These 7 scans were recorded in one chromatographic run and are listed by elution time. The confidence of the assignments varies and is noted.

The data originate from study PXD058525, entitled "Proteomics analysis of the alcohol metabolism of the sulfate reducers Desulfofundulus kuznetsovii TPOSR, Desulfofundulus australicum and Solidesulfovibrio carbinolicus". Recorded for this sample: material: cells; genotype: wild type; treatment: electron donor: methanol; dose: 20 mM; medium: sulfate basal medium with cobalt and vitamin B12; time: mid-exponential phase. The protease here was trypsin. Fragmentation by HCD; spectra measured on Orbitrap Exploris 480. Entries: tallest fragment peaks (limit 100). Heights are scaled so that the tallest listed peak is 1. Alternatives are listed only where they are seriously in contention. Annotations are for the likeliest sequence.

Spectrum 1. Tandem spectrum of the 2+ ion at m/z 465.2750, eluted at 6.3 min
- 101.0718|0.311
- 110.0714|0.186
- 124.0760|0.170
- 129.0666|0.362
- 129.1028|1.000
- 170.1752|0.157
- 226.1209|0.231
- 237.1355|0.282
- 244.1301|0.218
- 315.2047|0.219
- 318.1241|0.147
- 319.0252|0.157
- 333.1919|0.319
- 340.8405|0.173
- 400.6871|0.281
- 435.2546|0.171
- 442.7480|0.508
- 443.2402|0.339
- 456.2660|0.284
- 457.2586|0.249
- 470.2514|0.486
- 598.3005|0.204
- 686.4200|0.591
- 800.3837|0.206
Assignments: none made
Match: unassigned

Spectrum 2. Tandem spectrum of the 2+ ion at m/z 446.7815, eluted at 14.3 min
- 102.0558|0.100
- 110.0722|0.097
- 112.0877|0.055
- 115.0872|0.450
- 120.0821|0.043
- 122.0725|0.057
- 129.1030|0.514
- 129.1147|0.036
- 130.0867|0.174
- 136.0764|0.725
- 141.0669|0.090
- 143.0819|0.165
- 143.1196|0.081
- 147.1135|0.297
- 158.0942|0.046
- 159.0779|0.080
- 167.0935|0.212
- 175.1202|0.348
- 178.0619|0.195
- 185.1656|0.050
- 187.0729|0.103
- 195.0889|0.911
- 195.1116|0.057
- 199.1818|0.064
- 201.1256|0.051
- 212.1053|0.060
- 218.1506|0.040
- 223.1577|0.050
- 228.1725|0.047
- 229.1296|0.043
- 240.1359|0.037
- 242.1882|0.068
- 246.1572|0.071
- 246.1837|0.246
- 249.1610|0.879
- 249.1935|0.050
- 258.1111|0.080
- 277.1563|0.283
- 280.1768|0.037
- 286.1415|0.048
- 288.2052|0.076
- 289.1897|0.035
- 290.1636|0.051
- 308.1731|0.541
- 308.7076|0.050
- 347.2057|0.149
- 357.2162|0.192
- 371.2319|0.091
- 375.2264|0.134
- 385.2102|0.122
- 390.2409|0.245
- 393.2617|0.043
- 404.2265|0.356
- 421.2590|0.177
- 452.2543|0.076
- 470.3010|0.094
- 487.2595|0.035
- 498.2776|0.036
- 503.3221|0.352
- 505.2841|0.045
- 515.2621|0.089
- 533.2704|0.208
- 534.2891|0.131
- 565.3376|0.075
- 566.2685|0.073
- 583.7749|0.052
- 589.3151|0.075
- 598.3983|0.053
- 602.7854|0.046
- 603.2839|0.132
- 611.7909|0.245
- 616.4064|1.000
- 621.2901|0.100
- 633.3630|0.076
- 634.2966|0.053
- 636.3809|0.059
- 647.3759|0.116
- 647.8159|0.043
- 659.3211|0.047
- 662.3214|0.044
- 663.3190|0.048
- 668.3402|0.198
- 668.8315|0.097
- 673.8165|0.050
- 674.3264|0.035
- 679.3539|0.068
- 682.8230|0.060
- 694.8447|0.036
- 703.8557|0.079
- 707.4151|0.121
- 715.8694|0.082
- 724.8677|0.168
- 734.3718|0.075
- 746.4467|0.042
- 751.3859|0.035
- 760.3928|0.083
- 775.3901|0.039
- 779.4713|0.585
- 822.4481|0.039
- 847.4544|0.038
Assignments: [(102.06, "immonium E"), (129.10, "y1-H2O"), (130.09, "y1-NH3"), (136.08, "immonium Y"), (147.11, "y1"), (228.17, "y2-H2O"), (246.18, "y2"), (249.16, "a2"), (277.16, "b2"), (308.71, "y5^2"), (357.22, "y3-H2O"), (371.23, "internal IKE"), (375.23, "y3"), (390.24, "b3"), (470.30, "internal IKEV"), (503.32, "y4"), (598.40, "y5-H2O"), (616.41, "y5"), (647.38, "b5"), (746.45, "b6"), (779.47, "y6")]
Match: LYIKEVK (fairly high, 90%)
Calculated monoisotopic mass: 891.5430 Da
Error: +6.1 ppm
Probably co-isolated: ADAALYAAK (2+), giving b2 187.07, y2 218.15, b3 258.11, y3 289.19, y4 452.25, y5 565.34, y7 707.42

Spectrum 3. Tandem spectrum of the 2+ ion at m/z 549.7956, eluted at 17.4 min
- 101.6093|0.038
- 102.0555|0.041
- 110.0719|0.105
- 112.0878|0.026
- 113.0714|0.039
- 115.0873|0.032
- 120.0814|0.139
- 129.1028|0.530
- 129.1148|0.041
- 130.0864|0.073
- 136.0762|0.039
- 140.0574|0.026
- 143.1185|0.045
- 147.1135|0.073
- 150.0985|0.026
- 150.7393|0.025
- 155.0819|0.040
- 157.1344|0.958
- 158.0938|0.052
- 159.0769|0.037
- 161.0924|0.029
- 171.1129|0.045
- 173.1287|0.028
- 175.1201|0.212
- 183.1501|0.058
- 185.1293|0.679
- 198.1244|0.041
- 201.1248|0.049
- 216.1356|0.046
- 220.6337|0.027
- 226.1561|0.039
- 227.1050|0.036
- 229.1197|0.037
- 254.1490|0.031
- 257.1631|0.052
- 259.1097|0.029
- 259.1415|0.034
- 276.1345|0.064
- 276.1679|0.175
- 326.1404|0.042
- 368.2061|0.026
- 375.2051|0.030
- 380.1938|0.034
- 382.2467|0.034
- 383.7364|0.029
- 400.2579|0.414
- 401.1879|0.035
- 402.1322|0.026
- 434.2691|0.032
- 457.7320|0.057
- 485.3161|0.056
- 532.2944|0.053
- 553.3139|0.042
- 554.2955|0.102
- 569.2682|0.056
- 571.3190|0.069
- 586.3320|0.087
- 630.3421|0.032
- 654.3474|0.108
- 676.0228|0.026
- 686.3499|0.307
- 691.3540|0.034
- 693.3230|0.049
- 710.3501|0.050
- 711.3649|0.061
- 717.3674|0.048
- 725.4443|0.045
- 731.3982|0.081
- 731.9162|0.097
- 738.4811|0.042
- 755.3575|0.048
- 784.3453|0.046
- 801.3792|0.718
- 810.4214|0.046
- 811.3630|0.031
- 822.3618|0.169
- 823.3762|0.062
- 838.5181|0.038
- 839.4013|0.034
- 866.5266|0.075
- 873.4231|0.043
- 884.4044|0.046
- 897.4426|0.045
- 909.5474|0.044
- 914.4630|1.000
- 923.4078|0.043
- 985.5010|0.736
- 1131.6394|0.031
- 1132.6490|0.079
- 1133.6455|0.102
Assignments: none made
Match: no reliable match

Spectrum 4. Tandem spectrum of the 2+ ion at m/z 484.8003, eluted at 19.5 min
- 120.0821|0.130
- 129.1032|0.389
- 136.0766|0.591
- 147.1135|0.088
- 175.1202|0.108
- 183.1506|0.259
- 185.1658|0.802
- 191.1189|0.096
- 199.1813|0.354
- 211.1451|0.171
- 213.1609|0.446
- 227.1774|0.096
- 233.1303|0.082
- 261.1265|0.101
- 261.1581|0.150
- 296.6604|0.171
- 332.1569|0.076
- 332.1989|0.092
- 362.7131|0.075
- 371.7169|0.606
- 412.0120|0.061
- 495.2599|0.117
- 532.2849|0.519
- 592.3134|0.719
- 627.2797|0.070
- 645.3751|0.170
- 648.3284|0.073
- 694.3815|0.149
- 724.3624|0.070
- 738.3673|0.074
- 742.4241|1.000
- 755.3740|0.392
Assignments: [(175.12, "y1"), (199.18, "a2"), (227.18, "b2"), (362.71, "y7-H2O^2"), (371.72, "y7^2"), (532.28, "y5"), (645.38, "y6"), (742.42, "y7")]
Match: IIPLSQAAR (medium, 80%)

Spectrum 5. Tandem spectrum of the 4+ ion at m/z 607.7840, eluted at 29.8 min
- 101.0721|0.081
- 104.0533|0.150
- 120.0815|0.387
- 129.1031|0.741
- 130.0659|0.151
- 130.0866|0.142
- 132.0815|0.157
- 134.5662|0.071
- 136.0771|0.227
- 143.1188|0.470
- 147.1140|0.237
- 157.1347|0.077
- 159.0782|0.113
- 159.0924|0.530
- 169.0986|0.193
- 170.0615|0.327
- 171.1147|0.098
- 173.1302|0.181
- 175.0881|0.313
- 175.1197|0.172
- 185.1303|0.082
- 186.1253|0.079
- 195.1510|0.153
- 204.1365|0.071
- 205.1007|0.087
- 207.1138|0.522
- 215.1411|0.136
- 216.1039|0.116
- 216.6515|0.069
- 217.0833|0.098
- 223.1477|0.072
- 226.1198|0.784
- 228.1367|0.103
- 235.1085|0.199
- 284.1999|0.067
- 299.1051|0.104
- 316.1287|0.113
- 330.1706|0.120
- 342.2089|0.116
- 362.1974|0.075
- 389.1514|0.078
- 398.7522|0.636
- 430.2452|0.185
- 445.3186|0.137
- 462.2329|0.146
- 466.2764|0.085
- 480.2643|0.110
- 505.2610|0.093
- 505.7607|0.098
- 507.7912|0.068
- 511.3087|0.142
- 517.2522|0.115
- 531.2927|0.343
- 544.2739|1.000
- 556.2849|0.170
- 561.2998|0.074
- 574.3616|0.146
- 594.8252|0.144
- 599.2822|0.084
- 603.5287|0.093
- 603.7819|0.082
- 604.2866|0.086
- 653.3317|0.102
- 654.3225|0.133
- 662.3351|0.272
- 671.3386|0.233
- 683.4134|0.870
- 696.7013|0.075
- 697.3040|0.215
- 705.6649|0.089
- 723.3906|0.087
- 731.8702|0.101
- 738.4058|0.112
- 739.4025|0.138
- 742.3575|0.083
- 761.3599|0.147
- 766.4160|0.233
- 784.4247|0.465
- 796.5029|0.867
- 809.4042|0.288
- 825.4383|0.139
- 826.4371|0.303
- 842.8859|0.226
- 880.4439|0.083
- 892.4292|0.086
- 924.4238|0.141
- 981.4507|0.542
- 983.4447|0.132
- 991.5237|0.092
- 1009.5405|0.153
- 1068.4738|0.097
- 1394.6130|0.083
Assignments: none made
Match: no peptide assigned

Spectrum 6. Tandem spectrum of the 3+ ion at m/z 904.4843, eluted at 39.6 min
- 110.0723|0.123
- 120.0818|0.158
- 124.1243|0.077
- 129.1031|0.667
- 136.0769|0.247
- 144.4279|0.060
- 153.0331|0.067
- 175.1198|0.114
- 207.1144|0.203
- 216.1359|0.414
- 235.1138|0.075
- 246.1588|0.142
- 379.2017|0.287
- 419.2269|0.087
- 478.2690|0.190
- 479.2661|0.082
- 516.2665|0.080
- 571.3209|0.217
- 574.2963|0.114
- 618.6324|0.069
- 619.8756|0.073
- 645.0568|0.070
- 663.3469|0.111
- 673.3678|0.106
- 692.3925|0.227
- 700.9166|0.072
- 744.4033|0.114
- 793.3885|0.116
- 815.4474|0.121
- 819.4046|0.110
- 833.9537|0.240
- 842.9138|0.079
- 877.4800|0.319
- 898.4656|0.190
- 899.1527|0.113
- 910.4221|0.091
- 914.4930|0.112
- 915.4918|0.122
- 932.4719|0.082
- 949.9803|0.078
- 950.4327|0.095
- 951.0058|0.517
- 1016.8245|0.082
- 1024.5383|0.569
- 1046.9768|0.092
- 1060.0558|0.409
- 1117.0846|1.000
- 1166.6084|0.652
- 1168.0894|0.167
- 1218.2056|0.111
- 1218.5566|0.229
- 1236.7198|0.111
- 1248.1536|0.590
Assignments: none made
Match: unknown
Some peaks fit a peptide that may have been co-isolated: SKYVNAFFSPADREAIVAAVAGAEAR (3+), giving y1 175.12, b2 216.14, b4 478.27, y6 574.30, b6 663.35, y7 673.37, y8 744.40

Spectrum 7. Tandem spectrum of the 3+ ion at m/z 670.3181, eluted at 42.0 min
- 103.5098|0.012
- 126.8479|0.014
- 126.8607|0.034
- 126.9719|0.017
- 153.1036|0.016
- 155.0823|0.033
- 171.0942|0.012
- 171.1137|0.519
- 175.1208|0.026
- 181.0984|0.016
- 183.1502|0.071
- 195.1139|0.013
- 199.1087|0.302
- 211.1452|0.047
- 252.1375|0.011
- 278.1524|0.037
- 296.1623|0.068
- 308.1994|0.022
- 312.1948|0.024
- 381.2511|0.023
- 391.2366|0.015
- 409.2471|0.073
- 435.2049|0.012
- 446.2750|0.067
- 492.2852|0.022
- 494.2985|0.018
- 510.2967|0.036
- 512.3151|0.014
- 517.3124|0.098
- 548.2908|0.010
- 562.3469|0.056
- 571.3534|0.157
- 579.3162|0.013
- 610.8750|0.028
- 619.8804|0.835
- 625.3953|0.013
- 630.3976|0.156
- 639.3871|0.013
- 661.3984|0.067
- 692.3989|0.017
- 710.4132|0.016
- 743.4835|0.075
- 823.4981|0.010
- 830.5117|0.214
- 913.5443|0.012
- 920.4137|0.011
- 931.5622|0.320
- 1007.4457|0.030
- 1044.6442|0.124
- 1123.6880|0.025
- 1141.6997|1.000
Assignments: [(175.12, "y1"), (435.20, "y3"), (548.29, "y4"), (920.41, "y7"), (1007.45, "y8")]
Match: ETMIEEVAVSDEQLMER (low, 50%)
Probably co-isolated: TPPLTSILAGITR (2+), giving b2 199.11, b3 296.16, b4 409.25, y4 446.28, b5 510.30, y5 517.31, y6 630.40, b7 710.41, y7 743.48, b8 823.50, y8 830.51, y9 931.56, y10 1044.64, y11 1141.70